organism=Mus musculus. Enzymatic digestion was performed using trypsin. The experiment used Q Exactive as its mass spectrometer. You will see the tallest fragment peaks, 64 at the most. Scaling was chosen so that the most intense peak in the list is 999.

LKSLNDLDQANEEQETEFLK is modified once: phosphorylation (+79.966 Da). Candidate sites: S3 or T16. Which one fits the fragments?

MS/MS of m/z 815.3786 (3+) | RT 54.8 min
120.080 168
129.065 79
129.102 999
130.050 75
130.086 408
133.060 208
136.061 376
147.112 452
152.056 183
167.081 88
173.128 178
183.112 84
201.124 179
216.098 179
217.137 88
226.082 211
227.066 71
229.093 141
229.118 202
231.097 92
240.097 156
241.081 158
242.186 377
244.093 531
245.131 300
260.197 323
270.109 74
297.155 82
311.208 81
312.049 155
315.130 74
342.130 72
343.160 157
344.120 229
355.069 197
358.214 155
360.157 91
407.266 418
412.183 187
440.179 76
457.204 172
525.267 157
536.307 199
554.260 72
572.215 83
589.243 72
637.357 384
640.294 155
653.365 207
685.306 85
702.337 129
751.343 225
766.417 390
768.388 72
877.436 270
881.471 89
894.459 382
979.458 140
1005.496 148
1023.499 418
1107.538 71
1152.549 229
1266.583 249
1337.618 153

ion(s): y5 at 637.357, y7 at 894.459 and y8 at 1023.499 | fits: S3 | does not fit: T16. The position is S3, as in LKS[+79.9663]LNDLDQANEEQETEFLK.

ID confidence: 99%
Explained peaks: y1-H2O = 129.10, internal DQ = 244.09, y1 = 147.11, y8 = 1023.50, y3 = 407.27, y1-NH3 = 130.09, y5 = 637.36, y7 = 894.46, b2 = 242.19, y2 = 260.20, y7-NH3 = 877.44, y10 = 1266.58, y9 = 1152.55, b6 = 751.34, b6-H3PO4 = 653.37, internal DL = 229.12, y4 = 536.31, internal DL-CO = 201.12, internal DQ-CO = 216.10, immonium F = 120.08, internal LND = 343.16, y11 = 1337.62, y8-H2O = 1005.50, b8 = 979.46, internal ET = 231.10, b8-H3PO4 = 881.47, b3-H3PO4 = 311.21, internal DQA = 315.13, b9²⁺ = 554.26